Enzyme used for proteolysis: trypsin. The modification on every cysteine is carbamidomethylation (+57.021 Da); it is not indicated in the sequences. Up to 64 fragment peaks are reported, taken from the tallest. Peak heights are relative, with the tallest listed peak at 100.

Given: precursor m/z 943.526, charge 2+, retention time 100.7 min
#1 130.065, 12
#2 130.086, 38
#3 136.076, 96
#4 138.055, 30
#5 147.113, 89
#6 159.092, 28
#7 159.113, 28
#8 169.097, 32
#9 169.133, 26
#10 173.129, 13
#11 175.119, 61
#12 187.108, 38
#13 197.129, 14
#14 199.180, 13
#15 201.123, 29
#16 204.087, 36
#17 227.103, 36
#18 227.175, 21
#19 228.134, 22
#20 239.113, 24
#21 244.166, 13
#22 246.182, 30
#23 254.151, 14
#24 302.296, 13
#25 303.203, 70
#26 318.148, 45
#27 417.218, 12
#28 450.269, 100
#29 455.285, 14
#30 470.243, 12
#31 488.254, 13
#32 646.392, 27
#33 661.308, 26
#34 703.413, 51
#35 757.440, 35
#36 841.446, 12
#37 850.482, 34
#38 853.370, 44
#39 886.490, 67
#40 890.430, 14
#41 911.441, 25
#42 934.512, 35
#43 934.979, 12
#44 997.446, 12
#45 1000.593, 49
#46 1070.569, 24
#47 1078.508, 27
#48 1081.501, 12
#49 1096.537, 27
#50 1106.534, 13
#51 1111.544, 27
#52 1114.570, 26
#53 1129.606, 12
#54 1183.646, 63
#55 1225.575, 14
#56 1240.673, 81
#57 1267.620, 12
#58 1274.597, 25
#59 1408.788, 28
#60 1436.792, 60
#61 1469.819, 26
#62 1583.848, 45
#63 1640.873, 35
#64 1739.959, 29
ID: SVMVALREPSLGPVFGVK (prob. 90%)
Modified residues: none
Elemental formula: C86H144N22O23S
Bonds covered: 13 of 17
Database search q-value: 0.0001
Order taken from the database: S1-V2, L6-R7, P9-S10, P13-V14
Labelled peaks: 130.086 (y1-NH3) | 147.113 (y1) | 159.113 (a2) | 169.097 (b2-H2O) | 169.133 (int PV-CO) | 173.129 (int SL-CO) | 187.108 (b2) | 197.129 (int PV) | 201.123 (int SL) | 227.103 (int EP) | 246.182 (y2) | 254.151 (int GPV) | 303.203 (y3) | 318.148 (b3) | 417.218 (b4) | 450.269 (y4) | 470.243 (b5-H2O) | 488.254 (b5) | 646.392 (y6) | 703.413 (y7) | 757.440 (b7) | 850.482 (y16++) | 886.490 (b8) | 1000.593 (y10) | 1070.569 (b10) | 1183.646 (b11) | 1240.673 (b12) | 1436.792 (b14) | 1583.848 (b15) | 1640.873 (b16) | 1739.959 (b17)